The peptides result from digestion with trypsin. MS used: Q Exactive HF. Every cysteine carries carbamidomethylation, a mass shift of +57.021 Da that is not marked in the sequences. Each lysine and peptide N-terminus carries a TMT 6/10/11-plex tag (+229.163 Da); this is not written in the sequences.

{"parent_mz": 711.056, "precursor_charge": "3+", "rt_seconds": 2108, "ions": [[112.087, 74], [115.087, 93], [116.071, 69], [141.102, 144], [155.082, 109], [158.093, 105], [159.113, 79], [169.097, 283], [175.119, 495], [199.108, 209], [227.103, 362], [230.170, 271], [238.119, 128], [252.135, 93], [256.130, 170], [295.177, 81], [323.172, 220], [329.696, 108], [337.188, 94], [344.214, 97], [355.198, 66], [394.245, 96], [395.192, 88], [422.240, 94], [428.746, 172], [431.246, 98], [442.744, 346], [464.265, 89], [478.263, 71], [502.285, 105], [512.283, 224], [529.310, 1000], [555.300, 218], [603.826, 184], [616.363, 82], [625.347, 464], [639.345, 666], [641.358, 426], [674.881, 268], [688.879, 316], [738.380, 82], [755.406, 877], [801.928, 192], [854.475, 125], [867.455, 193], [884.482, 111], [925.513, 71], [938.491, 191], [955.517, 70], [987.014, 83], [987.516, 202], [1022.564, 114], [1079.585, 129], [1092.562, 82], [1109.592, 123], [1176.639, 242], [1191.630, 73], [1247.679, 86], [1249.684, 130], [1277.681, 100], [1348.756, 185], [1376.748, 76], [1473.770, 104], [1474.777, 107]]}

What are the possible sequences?
NSARPEAPGPAVPEPASVR
Confidence: firm

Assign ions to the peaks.
* 112.087 = imm(R-NH3)
* 141.102 = AP-CO internal
* 155.082 = PG internal
* 158.093 = y1-NH3
* 169.097 = AP internal
* 175.119 = y1
* 199.108 = PE-CO internal
* 227.103 = PE internal
* 230.170 = cleaved tag
* 238.119 = PAS-H2O internal
* 252.135 = PGP internal
* 256.130 = PAS internal
* 323.172 = APGP internal
* 329.696 = b4^2
* 344.214 = b1
* 355.198 = PASV internal
* 395.192 = PEAP internal
* 422.240 = PGPAV internal
* 431.246 = b2
* 442.744 = b6^2
* 478.263 = b7^2
* 502.285 = b3
* 512.283 = y5-NH3
* 529.310 = y5
* 555.300 = b9^2
* 603.826 = b10^2
* 639.345 = b11^2
* 641.358 = b4-NH3
* 688.879 = b12^2
* 738.380 = y7-NH3
* 755.406 = y7
* 801.928 = b14^2
* 854.475 = y8
* 867.455 = b6-NH3
* 884.482 = b6
* 925.513 = y9
* 938.491 = b7-NH3
* 955.517 = b7
* 1022.564 = y10
* 1079.585 = y11
* 1092.562 = b9-NH3
* 1109.592 = b9
* 1176.639 = y12
* 1247.679 = y13
* 1249.684 = a11
* 1277.681 = b11
* 1348.756 = a12
* 1376.748 = b12
* 1473.770 = y15
* 1474.777 = y15 iso1

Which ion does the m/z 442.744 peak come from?
Assignment for m/z 442.744: b6^2, i.e. the first 6 residues (NSARPE), charge 2+.

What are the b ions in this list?
b1, b2, b3, b4, b6, b7, b9, b10, b11, b12 and b14.

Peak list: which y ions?
y1, y5, y7, y8, y9, y10, y11, y12, y13 and y15.